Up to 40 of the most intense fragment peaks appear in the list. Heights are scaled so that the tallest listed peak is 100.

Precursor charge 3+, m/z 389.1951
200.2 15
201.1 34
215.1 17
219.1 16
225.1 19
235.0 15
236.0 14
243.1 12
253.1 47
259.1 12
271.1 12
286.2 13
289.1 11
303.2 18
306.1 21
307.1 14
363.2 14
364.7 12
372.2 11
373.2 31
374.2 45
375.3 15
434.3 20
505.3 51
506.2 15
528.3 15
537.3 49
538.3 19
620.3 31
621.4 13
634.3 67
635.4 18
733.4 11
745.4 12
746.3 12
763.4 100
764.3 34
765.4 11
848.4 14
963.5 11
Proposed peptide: AMSLEEAKMR
Chance of being right: 0.99
Mods: none | Calculated mass: 1164.5631 Da | Mass error: +0.3 ppm | Share of listed intensity explained: 44% | Backbone bonds with an ion: 6 of 9 | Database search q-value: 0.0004 | Neutral mass: 1164.563 Da | Residues whose order the peaks leave open: A1-M2, S3-L4, M9-R10
Peak annotations:
253.1: y4 2+
289.1: y2-NH3
306.1: y2
434.3: y3
505.3: y4
506.2: y4 M+1
634.3: y5
635.4: y5 M+1
745.4: y6-H2O
763.4: y6
764.3: y6 M+1
963.5: y8

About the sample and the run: Sample origin: Homo sapiens. Sample conditions: strain: HEK293A; material: cells; genotype: co-transfected NTD-RRP1B and CTD-PP1g split TurboID; treatment: biotin labeling; time: 4 h biotin labeling; extract: streptavidin affinity purification, on-bead digestion. Digestion protease: trypsin. These are HCD spectra acquired on LTQ Orbitrap. Low-resolution MS/MS; allow 0.5 m/z on fragment masses.